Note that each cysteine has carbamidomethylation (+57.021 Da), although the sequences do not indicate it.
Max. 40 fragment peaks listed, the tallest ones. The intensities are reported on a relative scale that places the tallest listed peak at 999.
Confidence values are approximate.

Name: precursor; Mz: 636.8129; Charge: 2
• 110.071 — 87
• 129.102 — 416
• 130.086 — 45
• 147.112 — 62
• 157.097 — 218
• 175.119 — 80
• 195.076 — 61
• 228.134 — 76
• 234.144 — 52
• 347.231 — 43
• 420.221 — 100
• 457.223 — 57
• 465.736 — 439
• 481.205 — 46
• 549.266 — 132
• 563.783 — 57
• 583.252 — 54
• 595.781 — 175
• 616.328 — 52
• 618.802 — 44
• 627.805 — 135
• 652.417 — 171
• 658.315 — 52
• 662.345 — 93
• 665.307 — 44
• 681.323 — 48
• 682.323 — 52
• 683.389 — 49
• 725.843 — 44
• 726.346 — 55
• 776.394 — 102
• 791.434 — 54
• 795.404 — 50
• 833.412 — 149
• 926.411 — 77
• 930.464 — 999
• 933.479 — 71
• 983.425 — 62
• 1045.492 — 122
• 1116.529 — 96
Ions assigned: 175.12 [y1], 420.22 [y4], 549.27 [y5], 662.35 [y6], 776.39 [y7], 833.41 [y8], 930.46 [y9], 465.74 [y9 2+], 1045.49 [y10], 1116.53 [y11], 157.10 [b2], 228.13 [b3], 457.22 [y9-NH3 2+], 129.10 [a2], 627.81 [p-H2O 2+]
Candidate peptides:
1. GVADPGNLEASSR (99%)
Formula: C51H85N17O21; Mass error: +0.5 ppm; Matched intensity: 67%; Backbone bonds with an ion: 9 of 12; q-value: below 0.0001; Protein: Uncharacterized protein (TGME49_253140, S8F7L6); Location: 337-349; Organism: Toxoplasma gondii

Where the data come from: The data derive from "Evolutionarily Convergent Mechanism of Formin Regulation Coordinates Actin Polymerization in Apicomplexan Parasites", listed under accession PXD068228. Organism(s): Toxoplasma gondii ME49. Sample details: strain: ME49; extract: in-gel tryptic digest. The peptides come from proteins digested with trypsin. For these measurements the instrument was Orbitrap Eclipse.